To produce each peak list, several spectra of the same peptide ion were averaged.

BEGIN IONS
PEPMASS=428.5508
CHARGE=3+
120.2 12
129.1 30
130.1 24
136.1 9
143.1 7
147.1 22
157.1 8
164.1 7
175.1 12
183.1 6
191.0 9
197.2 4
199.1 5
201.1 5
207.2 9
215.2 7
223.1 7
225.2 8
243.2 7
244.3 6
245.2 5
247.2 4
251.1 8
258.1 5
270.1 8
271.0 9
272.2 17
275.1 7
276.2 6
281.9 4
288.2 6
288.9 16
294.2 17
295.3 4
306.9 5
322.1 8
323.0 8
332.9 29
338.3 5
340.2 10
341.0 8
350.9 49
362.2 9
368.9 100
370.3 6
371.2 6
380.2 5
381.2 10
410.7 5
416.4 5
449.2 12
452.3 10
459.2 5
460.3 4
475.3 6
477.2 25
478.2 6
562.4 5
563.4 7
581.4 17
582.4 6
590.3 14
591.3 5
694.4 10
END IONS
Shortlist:
  N(deam)SHHIIEASFK (99%)
PTMs: deamidation on N1
Monoisotopic mass: 1282.6306 Da
Bond coverage: 8 of 10
Peaks accounted for: 147.1: y1, 294.2: y2, 381.2: y3, 452.3: y4, 581.4: y5, 694.4: y6, 340.2: b3, 477.2: b4, 590.3: b5, 129.1: y1-H2O, 459.2: b4-H2O, 175.1: a2, 449.2: a4, 120.2: immonium F, 478.2: b4 isotope, 582.4: y5 isotope, 591.3: b5 isotope

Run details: The sample was obtained from Zea mays. How were the ions fragmented? By HCD. MS2 resolution: low (0.5 m/z tolerance).